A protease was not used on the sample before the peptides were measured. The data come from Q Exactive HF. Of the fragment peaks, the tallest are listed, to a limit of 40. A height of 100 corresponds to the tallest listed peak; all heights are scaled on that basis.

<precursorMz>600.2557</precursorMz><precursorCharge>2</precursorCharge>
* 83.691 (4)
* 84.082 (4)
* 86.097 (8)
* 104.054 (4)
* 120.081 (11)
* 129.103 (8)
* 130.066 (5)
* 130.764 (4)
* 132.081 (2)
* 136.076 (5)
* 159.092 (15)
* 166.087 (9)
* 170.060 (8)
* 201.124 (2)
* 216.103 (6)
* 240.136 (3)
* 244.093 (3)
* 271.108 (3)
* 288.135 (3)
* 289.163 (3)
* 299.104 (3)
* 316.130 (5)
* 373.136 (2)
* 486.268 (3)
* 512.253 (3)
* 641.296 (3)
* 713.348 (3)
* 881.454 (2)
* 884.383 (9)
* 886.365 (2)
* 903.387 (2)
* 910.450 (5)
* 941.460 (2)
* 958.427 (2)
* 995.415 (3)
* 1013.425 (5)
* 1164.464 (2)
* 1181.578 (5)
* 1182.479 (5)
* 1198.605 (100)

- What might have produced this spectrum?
  WENEEKSMF
ID confidence: 0.99

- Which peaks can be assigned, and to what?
  y(1) = 166.087, y(4) = 512.253, y(5) = 641.296, y(7) = 884.383, y(8) = 1013.425, b(2) = 316.130, b(7) = 903.387, y(8)-H2O = 995.415, b(7)-NH3 = 886.365, a(2) = 288.135, int(ENE) = 373.136, imm K-NH3 = 84.082, imm M = 104.054, imm F = 120.081, imm W = 159.092

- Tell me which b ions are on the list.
  b2 and b7.

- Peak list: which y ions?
  y1, y4, y5, y7 and y8.